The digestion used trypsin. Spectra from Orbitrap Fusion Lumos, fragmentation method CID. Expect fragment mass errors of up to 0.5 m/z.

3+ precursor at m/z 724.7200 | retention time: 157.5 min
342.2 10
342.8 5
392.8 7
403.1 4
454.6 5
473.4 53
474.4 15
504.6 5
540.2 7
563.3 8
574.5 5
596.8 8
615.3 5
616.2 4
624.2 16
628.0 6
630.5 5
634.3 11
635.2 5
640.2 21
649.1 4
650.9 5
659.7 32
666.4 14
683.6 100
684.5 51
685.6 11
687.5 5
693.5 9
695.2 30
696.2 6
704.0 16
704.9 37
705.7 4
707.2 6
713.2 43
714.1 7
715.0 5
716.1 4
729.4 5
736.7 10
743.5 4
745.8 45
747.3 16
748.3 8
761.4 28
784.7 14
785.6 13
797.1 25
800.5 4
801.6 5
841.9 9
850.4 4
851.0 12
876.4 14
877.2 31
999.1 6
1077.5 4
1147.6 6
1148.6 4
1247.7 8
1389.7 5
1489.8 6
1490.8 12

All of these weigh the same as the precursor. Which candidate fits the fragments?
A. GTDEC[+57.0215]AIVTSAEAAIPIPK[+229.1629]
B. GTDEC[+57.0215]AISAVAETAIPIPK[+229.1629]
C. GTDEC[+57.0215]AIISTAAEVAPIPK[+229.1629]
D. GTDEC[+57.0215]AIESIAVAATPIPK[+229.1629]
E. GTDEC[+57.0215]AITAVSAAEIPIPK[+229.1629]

D

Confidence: very high, 99%
Ions assigned:
  683.6 y4+
  473.4 y2+
  684.5 y4+ isotope
  745.8 b15++
  713.2 y12++
  659.7 b13++
  695.2 b14++
  624.2 b12++
  747.3 b7+
  474.4 y2+ isotope
  876.4 b8+
  784.7 y5+
  634.3 b6+
  736.7 b15-H2O++
  342.2 y4++
  748.3 b7+ isotope
  563.3 b5+
  392.8 y5++
  1147.6 b11+
  1489.8 b15+
  574.5 b11++
  635.2 b6+ isotope
  729.4 b7-H2O+
  1148.6 b11+ isotope
  850.4 b17++
  403.1 b4+
  649.1 y11++